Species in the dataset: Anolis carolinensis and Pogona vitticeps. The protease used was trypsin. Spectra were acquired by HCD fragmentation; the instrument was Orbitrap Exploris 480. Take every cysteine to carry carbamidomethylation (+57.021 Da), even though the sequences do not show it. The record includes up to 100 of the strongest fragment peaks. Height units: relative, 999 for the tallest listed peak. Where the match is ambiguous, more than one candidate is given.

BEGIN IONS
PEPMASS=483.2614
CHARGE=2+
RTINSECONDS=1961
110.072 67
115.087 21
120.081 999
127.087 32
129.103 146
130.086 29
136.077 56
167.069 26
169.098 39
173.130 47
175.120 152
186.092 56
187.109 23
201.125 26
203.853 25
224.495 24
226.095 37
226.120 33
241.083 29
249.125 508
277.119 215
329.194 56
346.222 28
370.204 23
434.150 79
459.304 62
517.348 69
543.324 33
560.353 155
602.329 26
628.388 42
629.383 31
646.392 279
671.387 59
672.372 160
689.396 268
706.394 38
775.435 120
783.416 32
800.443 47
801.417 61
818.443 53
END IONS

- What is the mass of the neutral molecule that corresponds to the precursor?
  964.508 Da; that is (m/z − 1.00728) times 2.

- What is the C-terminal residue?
  The residue is arginine (R).

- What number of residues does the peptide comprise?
  It has 7 residues.

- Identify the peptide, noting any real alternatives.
  * FEETLK(+43.01)R [strong]

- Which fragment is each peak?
  120.081 F immonium
175.120 y(1)
249.125 a(2)
277.119 b(2)
329.194 y(2)-NH3
346.222 y(2)
459.304 y(3)
543.324 y(4)-NH3
560.353 y(4)
671.387 y(5)-H2O
672.372 y(5)-NH3
689.396 y(5)
801.417 y(6)-NH3
818.443 y(6)

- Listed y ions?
  y1, y2, y3, y4, y5 and y6.

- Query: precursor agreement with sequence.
  Theoretical m/z = 483.2562, thus error = +10.8 ppm.

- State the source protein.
  Creatine kinase M-type (CKM, A0A6J0T6F6, Pogona vitticeps), residues 308 to 314.